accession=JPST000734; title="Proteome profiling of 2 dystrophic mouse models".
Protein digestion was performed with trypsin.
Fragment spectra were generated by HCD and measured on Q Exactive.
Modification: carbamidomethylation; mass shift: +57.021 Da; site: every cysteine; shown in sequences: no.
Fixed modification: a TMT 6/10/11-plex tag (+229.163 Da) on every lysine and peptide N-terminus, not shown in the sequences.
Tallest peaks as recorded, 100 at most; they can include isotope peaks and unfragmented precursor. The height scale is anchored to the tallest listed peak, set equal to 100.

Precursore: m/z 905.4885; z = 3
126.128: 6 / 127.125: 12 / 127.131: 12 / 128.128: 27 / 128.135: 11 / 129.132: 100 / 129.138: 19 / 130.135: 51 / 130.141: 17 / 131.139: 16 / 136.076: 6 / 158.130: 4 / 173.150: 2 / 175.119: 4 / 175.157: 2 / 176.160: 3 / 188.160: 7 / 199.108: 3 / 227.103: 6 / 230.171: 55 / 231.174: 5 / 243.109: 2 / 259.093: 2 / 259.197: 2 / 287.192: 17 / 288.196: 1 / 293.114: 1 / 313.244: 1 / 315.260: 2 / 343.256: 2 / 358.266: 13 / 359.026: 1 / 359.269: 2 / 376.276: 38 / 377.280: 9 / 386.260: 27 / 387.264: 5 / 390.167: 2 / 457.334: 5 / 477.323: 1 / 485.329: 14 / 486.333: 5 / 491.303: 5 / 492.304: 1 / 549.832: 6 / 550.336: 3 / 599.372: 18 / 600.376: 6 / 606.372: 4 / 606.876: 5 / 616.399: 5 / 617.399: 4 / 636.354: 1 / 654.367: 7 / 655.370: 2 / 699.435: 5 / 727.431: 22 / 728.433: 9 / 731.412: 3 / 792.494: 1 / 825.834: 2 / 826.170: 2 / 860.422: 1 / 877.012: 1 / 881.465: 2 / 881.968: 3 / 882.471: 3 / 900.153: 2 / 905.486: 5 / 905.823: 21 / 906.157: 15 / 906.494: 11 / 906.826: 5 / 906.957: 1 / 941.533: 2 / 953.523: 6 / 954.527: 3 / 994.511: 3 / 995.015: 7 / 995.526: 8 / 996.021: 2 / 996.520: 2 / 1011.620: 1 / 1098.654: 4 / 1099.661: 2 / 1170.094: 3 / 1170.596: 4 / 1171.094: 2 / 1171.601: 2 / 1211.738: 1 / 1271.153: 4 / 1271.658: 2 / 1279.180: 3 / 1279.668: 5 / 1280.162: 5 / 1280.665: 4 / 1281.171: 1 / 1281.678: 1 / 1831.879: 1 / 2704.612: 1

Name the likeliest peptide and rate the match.
GVVNQPEYEEEISKYDK
How sure: 99%

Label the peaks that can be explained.
129.132: reporter ion; 230.171: cleaved tag; 130.135: reporter ion; 376.276: y1; 128.128: reporter ion; 386.260: b2; 727.431: b5; 129.138: reporter ion; 599.372: b4; 287.192: b1; 130.141: reporter ion; 131.139: reporter ion; 485.329: b3; 358.266: a2; 127.131: reporter ion; 127.125: reporter ion; 128.135: reporter ion; 728.433: b5+i; 377.280: y1+i; 995.526: y12(2+)+2i; 995.015: y12(2+)+i; 654.367: y3; 549.832: y5(2+); 600.376: b4+i; 126.128: reporter ion; 136.076: imm(Y); 227.103: int. PE; 953.523: b7; 231.174: cleaved tag+i; 699.435: a5; 387.264: b2+i; 905.486: precursor(3+); 457.334: a3; 491.303: y2; 606.876: y6(2+)+i; 486.333: b3+i; 1170.596: b16(2+)+i; 606.372: y6(2+); 1098.654: y5; 199.108: int. PE-28; 954.527: b7+i; 1170.094: b16(2+); 994.511: y12(2+); 550.336: y5(2+)+i; 655.370: y3+i; 259.197: a1; 359.269: a2+i; 1171.601: b16(2+)+3i; 996.021: y12(2+)+3i; 390.167: int. PEY; 1099.661: y5+i; 1171.094: b16(2+)+2i; 243.109: int. NQ; 881.465: y10(2+); 259.093: int. EE; 288.196: b1+i; 1011.620: y4; 1211.738: y6; 293.114: int. EY; 492.304: y2+i; 636.354: y3-18

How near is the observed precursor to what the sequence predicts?
The theoretical m/z is 905.4879, which gives an error of +0.6 ppm.